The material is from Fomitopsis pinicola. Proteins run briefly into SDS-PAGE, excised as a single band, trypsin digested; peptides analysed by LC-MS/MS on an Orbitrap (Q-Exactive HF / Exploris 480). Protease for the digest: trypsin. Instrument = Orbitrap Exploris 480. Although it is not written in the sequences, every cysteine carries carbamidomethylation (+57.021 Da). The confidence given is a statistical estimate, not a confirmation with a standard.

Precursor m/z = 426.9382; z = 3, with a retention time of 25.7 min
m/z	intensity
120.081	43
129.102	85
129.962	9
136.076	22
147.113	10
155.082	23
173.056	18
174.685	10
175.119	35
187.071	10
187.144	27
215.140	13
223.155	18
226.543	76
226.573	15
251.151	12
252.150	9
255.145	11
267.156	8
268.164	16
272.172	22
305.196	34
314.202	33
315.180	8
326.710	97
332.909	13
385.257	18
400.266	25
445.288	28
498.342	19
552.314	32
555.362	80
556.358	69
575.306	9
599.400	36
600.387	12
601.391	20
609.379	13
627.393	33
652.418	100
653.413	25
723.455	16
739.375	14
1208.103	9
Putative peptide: RASLKAPGILPR [very strong, 99%]
Calculated monoisotopic mass: 1277.7932 Da | Error: -0.3 ppm | Share of listed intensity explained: 54% | Bonds covered: 8 of 11 | Order not shown by the fragments: R1-S3, L4-K5
Peak assignments: internal PG = 155.082, y1 = 175.119, y2-NH3 = 255.145, internal PGI = 268.164, y2 = 272.172, b6-H2O^2 = 305.196, b6^2 = 314.202, b3 = 315.180, y6^2 = 326.710, y3 = 385.257, y4 = 498.342, y5 = 555.362, b5 = 556.358, a6 = 599.400, b6-H2O = 609.379, b6 = 627.393, y6 = 652.418, y7 = 723.455